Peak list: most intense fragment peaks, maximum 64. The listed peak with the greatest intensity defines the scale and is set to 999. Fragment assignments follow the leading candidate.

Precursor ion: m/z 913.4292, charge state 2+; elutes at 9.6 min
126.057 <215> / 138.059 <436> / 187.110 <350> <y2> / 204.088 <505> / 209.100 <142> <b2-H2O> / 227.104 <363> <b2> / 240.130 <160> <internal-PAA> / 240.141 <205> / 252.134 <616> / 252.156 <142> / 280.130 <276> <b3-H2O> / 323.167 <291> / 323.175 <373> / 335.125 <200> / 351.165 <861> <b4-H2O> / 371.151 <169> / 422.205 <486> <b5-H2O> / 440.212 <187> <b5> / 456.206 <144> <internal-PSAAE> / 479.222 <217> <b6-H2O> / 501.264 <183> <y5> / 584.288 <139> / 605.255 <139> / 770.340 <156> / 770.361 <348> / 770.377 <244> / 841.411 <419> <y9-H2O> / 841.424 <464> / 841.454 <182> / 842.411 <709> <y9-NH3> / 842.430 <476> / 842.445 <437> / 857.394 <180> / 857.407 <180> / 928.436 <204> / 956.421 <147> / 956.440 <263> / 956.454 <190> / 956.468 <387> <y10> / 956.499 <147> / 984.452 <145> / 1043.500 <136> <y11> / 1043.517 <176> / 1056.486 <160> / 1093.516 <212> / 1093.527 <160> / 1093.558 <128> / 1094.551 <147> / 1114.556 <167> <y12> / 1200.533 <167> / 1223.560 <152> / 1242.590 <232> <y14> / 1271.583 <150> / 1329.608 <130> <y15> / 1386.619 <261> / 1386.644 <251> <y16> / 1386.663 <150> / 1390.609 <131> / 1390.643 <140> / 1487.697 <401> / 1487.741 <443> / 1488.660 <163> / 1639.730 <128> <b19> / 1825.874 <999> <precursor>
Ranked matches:
- EPAAAGSGAASPSAAEKGEPA [90%]
Mods: none
Error: -2.8 ppm
Explained intensity: 40%
Cleavages seen: 9 of 20
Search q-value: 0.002
From protein: Myristoylated alanine-rich C-kinase substrate (MARCKS, P29966)
Neutral mass: 1824.844 Da
Stretches of unproven order: E1-P2, G8-A9, P12-E16, K17-E19, P20-A21

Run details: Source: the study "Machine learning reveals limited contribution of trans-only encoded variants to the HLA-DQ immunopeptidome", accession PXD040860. The sample was taken from Homo sapiens. Conditions of this sample: run type: fraction series; strain: IHW09090; material: HLA-homozygous B lymphoblastoid cells; medium: RPMI with 15% fetal bovine serum and sodium pyruvate; extract: HLA-DQ-bound peptides (SPVL3 antibody affinity eluate); fraction: RP-HPLC fraction 15. The peptides under study were measured in the absence of a protease digestion step. Run on TripleTOF 5600.